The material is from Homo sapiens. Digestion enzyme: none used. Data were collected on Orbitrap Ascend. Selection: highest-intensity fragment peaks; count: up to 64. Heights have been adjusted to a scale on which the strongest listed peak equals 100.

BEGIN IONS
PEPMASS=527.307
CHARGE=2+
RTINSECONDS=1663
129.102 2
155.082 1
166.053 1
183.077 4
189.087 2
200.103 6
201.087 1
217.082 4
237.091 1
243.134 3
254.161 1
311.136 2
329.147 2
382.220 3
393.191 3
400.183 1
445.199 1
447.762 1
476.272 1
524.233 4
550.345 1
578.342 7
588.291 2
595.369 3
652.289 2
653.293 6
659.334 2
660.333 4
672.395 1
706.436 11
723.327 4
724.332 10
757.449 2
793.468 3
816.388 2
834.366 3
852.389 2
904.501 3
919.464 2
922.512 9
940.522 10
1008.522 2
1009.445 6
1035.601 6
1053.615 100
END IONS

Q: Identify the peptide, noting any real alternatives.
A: RPQPVKSEL 99%

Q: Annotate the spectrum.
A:
476.27 y4
672.40 y6
254.16 b2
382.22 b3
578.34 b5
706.44 b6
793.47 b7
922.51 b8
243.13 y2-H2O
904.50 b8-H2O
550.35 a5

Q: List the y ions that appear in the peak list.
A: y4 and y6.

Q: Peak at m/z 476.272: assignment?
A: The peak at m/z 476.272 is the ion y4, which here means the last 4 residues (KSEL), charge 1+.

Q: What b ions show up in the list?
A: b2, b3, b5, b6, b7 and b8.